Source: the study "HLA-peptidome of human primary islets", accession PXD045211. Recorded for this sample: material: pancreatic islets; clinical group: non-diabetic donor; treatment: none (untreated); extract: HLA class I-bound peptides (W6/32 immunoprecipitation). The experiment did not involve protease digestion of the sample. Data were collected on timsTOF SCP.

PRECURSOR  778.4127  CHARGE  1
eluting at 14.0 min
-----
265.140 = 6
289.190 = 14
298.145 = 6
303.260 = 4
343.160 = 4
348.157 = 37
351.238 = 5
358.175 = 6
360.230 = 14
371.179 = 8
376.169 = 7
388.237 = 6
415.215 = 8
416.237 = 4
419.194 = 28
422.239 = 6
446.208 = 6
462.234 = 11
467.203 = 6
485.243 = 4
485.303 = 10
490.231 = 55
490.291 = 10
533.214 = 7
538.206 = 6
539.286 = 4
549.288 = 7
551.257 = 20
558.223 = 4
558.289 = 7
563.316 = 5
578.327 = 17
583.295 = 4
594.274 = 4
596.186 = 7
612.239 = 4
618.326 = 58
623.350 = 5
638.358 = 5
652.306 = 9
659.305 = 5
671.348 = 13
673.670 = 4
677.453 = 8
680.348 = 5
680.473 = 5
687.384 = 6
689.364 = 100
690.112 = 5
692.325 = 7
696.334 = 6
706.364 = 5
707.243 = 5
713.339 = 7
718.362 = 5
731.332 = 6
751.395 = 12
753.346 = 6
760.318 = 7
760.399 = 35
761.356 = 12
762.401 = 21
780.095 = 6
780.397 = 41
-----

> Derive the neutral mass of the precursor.
M = (m/z − 1.00728) × 1 = 777.405 Da.

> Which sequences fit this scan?
AEFAAKAA
Confidence: 0.99

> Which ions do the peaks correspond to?
* 289.19 = y3
* 578.33 = y6
* 348.16 = b3
* 419.19 = b4
* 490.23 = b5
* 618.33 = b6
* 689.36 = b7
* 671.35 = b7-H2O
* 462.23 = a5
* 760.40 = p-H2O

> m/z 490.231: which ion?
m/z: 490.231 | Ion: b5 | Description: the first 5 residues (AEFAA), charge 1+

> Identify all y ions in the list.
y3 and y6.